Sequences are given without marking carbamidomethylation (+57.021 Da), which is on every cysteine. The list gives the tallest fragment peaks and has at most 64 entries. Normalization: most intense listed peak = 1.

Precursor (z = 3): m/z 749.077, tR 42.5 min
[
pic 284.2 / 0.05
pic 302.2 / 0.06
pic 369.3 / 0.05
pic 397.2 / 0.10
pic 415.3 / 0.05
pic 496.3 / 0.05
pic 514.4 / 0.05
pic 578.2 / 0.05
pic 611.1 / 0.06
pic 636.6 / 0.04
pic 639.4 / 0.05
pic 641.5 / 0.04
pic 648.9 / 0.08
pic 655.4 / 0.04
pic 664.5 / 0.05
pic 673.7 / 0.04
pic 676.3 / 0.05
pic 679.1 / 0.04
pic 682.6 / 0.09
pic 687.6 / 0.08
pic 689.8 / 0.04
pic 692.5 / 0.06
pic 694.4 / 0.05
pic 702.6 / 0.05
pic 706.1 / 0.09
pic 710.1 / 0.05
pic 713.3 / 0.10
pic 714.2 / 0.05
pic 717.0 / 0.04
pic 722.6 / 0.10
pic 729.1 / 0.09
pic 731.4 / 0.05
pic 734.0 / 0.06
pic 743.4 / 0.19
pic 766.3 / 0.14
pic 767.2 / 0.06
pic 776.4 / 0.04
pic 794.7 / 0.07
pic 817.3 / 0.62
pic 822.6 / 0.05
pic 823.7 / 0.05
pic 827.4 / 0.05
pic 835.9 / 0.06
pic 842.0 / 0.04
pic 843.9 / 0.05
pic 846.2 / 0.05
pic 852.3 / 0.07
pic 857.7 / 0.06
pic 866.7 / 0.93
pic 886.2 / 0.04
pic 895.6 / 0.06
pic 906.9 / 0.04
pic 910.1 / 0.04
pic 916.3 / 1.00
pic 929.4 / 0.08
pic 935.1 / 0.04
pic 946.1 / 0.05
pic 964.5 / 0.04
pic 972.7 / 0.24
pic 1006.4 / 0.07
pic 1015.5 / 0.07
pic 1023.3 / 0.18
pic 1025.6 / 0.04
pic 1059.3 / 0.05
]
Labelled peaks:
  731.4 y6
  687.6 y12++
  722.6 y13++
  766.3 y14++
  817.3 y15++
  866.7 y16++
  916.3 y17++
  972.7 y18++
  1023.3 y19++
  682.6 y19+++
  706.1 y20+++
  415.3 b4
  514.4 b5
  713.3 y6-H2O
  284.2 b3-H2O
  397.2 b4-H2O
  496.3 b5-H2O
  743.4 precursor-H2O+++
  714.2 y6-H2O isotope
Interpretation: EATIVVTSATGKAREQEVISR (near certain)
PTMs: none
Elemental formula: C94H165N29O34
Monoisotopic mass: 2244.2074 Da
Intensity explained: 64%
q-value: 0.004
Order not fixed by the main ion series: T10-E15, Q16-R21

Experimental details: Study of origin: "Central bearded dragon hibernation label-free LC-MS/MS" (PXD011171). Biological source: Pogona vitticeps. Cleaved with trypsin. Acquired on Orbitrap Fusion Lumos. Fragment m/z values are accurate only to about 0.5.